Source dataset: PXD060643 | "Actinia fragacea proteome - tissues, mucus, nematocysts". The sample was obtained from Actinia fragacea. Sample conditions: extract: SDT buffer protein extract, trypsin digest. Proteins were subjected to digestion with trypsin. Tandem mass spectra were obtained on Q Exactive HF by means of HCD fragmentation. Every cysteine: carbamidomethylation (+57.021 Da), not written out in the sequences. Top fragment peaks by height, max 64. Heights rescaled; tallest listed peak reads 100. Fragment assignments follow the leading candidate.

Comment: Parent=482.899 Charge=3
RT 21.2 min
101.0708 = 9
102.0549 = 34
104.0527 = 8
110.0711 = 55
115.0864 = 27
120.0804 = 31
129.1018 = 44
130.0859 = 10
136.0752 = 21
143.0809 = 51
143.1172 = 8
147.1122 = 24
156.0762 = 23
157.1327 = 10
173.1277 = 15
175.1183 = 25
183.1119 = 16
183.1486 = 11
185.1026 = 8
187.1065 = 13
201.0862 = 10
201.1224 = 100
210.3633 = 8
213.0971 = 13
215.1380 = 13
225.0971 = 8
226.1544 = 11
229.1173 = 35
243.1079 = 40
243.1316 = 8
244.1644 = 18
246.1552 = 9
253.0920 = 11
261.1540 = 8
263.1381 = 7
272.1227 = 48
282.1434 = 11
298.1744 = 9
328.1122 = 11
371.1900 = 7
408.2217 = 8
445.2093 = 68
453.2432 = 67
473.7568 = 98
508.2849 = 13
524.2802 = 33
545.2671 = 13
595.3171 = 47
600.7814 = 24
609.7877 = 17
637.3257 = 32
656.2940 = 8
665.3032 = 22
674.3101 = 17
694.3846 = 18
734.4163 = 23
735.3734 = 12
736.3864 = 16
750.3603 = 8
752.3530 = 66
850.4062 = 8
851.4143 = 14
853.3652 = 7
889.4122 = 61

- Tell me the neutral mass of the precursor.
  Neutral mass: 1445.675 Da; formula: (m/z − 1.00728) × 3.

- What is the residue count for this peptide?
  12 residues long.

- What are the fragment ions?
  102.05	imm. E
110.07	imm. H
136.08	imm. Y
175.12	y1
201.12	a2
229.12	b2
246.16	y2
445.21	y7^2
508.28	y4
545.27	y9^2
600.78	y10-H2O^2
609.79	y10^2
637.33	y5
665.30	y11-H2O^2
674.31	y11^2
752.35	y6
889.41	y7

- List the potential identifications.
  VEESIHDEYVAR
Estimated probability: 99%

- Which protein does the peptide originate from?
  10-formyltetrahydrofolate dehydrogenase (LOC116305890, A0A6P8IXC6, Actinia tenebrosa), residues 739 to 750.

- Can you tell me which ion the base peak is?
  m/z 201.1224 is identified as a2, representing the first 2 residues (VE), charge 1+, minus CO.

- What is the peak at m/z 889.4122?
  Ion y7 is the peak at m/z 889.4122: the last 7 residues (HDEYVAR), charge 1+.

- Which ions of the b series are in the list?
  b2.